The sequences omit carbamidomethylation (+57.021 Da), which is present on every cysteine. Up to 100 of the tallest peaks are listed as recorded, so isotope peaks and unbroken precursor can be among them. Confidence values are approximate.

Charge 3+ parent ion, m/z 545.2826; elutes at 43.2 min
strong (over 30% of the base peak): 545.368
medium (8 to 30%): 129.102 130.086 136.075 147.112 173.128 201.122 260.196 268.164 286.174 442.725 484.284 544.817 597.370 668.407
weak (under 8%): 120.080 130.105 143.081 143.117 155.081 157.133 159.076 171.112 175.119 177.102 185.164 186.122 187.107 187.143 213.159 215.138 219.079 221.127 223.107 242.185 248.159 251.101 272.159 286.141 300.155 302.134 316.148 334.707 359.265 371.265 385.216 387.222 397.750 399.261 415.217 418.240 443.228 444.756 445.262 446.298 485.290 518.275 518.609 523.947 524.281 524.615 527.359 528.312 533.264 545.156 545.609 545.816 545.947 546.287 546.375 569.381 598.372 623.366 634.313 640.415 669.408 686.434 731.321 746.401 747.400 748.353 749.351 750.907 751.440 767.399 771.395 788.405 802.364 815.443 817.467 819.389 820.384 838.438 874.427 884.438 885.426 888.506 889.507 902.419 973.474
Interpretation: RLDVLAM[Oxidation]ANTDRDK (confidence 0.99)
Molecular formula: C66H116N22O24S
Precursor error: +0.4 ppm
Cleavages seen: 10 of 13
Measured neutral mass: 1632.826 Da
Assigned peaks: y1-H2O (129.10); y1-NH3 (130.09); y1-H2O M+1 (130.11); y1 (147.11); b6²⁺ (334.71); b3 (385.22); y3 (418.24); b4 (484.28); b4 M+1 (485.29); precursor-CH4SO³⁺ (523.95); precursor-CH4SO³⁺ M+1 (524.28); precursor-CH4SO³⁺ M+2 (524.62); y4 (533.26); b5 (597.37); b5 M+1 (598.37); y5 (634.31); a6 (640.42); b6 (668.41); b6 M+1 (669.41); y6-NH3 (731.32); y6 (748.35); y6 M+1 (749.35); b7-CH4SO (751.44); y7-NH3 (802.36); b7 (815.44); y7 (819.39)

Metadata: Palaeoproteomic analysis of dental calculus from premodern commoners buried in an urban cemetery, used to identify dietary proteins and assess the accessibility of food items. Calculus from each individual was extracted separately, and EDTA and pellet fractions were analysed by LC-MS/MS alongside bone collagen stable isotope analysis. For digestion, trypsin was used. Data were collected with HCD fragmentation on Q Exactive Plus.